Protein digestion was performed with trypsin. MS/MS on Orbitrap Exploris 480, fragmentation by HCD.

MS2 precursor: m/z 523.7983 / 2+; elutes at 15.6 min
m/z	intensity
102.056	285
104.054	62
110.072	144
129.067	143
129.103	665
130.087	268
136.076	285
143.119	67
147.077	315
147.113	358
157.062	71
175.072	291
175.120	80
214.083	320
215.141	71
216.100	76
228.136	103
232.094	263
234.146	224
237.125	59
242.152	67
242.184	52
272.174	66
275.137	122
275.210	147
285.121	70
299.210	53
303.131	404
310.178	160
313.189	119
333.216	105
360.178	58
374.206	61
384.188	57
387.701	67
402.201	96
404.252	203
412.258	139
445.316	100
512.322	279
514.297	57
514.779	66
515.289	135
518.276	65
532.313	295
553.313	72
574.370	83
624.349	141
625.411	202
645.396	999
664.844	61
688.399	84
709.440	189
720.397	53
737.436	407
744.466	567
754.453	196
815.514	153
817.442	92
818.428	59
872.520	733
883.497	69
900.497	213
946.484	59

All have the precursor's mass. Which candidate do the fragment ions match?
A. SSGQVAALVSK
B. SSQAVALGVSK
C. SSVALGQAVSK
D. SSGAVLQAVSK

SSGAVLQAVSK (D). b and y ions that find a matching peak: 7 for A, 7 for B, 8 for C and 13 for D.

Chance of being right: 99%
Interpreted peaks:
mz,ion
147.113,y1
234.146,y2
333.216,y3
404.252,y4
532.313,y5
645.396,y6
744.466,y7
872.520,y9
175.072,b2
232.094,b3
303.131,b4
402.201,b5
515.289,b6
129.103,y1-H2O
130.087,y1-NH3
514.297,y5-H2O
157.062,b2-H2O
214.083,b3-H2O
285.121,b4-H2O
384.188,b5-H2O
147.077,a2
275.137,a4
374.206,a5
129.067,int GA
216.100,int SGA
228.136,int GAV
242.152,int LQ
313.189,int LQA
412.258,int AVLQ